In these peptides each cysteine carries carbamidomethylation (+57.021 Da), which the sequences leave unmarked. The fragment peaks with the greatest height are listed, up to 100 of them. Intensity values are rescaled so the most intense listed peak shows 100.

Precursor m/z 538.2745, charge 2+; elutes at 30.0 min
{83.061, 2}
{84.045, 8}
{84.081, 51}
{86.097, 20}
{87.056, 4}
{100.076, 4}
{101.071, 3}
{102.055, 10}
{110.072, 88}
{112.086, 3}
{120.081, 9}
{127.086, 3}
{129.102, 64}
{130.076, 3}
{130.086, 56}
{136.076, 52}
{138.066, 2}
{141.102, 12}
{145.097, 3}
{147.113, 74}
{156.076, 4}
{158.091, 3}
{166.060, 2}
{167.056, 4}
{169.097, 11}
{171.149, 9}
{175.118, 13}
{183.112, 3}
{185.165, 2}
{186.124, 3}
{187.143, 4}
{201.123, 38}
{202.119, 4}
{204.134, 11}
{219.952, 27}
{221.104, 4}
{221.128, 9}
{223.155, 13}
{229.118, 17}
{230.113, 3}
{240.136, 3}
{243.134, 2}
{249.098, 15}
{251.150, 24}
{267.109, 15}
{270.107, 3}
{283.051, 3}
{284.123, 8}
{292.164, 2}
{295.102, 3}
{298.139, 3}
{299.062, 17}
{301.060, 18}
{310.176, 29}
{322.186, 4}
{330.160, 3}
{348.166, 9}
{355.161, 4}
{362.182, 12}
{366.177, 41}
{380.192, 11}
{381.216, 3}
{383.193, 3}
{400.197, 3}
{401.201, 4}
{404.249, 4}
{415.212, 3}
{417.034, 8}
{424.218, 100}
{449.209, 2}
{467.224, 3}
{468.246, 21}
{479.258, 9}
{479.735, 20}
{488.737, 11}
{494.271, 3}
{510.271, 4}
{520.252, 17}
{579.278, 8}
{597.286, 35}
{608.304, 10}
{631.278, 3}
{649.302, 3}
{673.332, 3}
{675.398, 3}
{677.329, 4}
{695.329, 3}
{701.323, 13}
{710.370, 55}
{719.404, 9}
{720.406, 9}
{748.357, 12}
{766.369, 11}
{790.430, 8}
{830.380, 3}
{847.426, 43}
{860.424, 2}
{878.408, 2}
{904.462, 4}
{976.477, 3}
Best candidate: VEHLESAYK, probability 99%
Mods: none | Molecular formula: C48H74N12O16 | Precursor mass error: -0.1 ppm | Source protein: Eukaryotic translation initiation factor 3 subunit E (eIF3e, O77410) | Protein's organism: Drosophila melanogaster | Observed mass: 1074.534 Da | Stretches of unproven order: none
Annotated peaks: 424.218 -> y7²⁺ | 110.072 -> immonium H | 147.113 -> y1 | 129.102 -> y1-H2O | 130.086 -> y1-NH3 | 710.370 -> y6 | 136.076 -> immonium Y | 84.081 -> immonium K-NH3 | 847.426 -> y7 | 366.177 -> b3 | 201.123 -> a2 | 597.286 -> y5 | 310.176 -> y2 | 251.150 -> internal HL | 468.246 -> y4 | 479.735 -> y8-H2O²⁺ | 86.097 -> immonium L/I | 229.118 -> b2 | 249.098 -> internal EH-H2O | 267.109 -> internal EH | 223.155 -> internal HL-CO | 362.182 -> internal EHL-H2O | 748.357 -> b7-H2O | 488.737 -> y8²⁺ | 380.192 -> internal EHL | 766.369 -> b7 | 608.304 -> b5 | 102.055 -> immonium E | 348.166 -> b6²⁺ | 479.258 -> b4 | 84.045 -> immonium E-H2O | 579.278 -> y5-H2O | 677.329 -> b6-H2O | 401.201 -> internal LESA | 381.216 -> y3 | 695.329 -> b6 | 976.477 -> y8 | 467.224 -> internal HLES | 415.212 -> y7-H2O²⁺ | 240.136 -> b4²⁺ | 243.134 -> internal LE | 292.164 -> y2-H2O

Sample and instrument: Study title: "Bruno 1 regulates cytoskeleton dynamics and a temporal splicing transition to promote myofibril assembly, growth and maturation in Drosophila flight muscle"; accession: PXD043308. Organism(s): Drosophila melanogaster. The sample: material: flight muscle. The digestion used trypsin. Instrument: Q Exactive HF; fragmentation: HCD.